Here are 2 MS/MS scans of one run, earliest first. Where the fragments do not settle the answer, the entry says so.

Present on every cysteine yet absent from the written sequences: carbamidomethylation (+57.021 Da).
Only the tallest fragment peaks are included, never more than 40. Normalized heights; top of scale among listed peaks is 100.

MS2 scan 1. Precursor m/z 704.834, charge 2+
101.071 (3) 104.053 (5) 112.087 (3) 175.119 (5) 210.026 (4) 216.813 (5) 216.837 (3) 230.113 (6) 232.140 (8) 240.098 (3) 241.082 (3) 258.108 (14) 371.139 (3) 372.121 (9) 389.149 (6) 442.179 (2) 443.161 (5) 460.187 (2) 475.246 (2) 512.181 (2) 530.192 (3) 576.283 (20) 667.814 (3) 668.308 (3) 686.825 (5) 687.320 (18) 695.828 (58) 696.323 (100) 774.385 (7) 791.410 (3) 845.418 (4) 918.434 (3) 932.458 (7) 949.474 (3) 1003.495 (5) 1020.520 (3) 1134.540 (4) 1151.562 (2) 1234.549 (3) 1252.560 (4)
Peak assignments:
ion	m/z
y1	175.119
y2	232.140
y7	791.410
y9	949.474
y9++	475.246
y10	1020.520
y11	1151.562
y11++	576.283
b2	258.108
b3	389.149
b4	460.187
b12	1234.549
y7-NH3	774.385
y8-NH3	845.418
y9-NH3	932.458
y10-NH3	1003.495
y11-NH3	1134.540
b2-H2O	240.098
b2-NH3	241.082
b3-H2O	371.139
b3-NH3	372.121
b4-H2O	442.179
b4-NH3	443.161
b5-NH3	530.192
a1	101.071
a2	230.113
precursor-H2O++	695.828
precursor-NH3++	696.323
Imm-M	104.053
Imm-R-NH3	112.087
Ranked matches:
1) QEMASASSSQR[+14.0157]GR - 0.85
Mods: methylation on R11; Explained intensity: 86%

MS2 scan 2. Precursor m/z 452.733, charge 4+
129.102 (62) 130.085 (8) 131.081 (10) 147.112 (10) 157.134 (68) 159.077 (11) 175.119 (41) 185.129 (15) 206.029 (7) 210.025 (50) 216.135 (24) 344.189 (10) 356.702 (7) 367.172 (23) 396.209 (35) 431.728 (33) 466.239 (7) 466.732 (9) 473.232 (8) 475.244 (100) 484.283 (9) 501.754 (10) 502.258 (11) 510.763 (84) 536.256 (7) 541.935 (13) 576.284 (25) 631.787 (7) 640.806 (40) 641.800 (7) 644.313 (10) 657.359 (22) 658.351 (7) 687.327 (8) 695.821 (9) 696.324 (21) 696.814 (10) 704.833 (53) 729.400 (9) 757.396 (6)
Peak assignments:
ion	m/z
y1	175.119
y7++	396.209
y8++	431.728
y9++	475.244
y10++	510.763
y11++	576.284
y12++	640.806
y13++	704.833
y15+++	541.935
b2	185.129
b6	657.359
y9-H2O++	466.239
y9-NH3++	466.732
y10-H2O++	501.754
y13-NH3++	696.324
a2	157.134
internal AS-CO	131.081
internal AS	159.077
internal SK	216.135
y10-H2O++ isotope	502.258
Ranked matches:
1) ALSKQEMASASSSQR[+14.0157]GR - 0.75
2) ALSKQEMASASSSQRGR[+14.0157] - 0.05
Too few site-determining ions to place the modification firmly.

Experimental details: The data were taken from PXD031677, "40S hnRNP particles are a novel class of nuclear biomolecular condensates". Sample: Homo sapiens. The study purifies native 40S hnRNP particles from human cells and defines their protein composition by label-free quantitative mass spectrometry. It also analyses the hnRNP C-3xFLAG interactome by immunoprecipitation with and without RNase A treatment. The peptides result from digestion with trypsin.